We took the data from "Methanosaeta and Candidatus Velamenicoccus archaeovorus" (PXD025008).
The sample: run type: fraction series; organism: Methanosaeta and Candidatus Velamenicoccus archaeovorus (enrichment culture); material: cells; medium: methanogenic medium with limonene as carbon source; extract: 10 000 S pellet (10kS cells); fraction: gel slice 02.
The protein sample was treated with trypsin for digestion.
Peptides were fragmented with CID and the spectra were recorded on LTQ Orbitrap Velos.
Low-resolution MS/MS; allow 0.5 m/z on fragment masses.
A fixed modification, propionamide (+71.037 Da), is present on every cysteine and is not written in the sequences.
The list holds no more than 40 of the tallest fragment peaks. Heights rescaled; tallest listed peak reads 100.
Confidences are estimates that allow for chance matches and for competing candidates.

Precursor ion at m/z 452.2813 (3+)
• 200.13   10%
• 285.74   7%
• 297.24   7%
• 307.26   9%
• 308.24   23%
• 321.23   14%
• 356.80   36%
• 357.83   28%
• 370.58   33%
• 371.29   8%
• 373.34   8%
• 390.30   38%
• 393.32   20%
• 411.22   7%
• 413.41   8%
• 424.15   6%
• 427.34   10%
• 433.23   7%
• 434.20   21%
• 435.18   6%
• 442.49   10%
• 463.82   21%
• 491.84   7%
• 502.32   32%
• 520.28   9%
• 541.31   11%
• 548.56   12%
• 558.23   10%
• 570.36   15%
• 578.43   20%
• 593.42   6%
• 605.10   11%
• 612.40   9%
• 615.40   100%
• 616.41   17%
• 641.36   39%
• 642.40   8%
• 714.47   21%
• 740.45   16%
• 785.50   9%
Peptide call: AKIGAEAVLELLK, 99%
Mods: none; Elemental formula: C62H111N15O18; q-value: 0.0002; Precursor neutral mass: 1353.822 Da
Fragment annotation: y3 (373.34); y4 (502.32); y5 (615.40); y5++ (308.24); y6 (714.47); y7 (785.50); y7++ (393.32); y11++ (578.43); b2 (200.13); b6 (570.36); b6++ (285.74); b7 (641.36); b7++ (321.23); b8 (740.45); b8++ (370.58); b9++ (427.34); b10++ (491.84); b11++ (548.56); b12++ (605.10); y5 M+1 (616.41)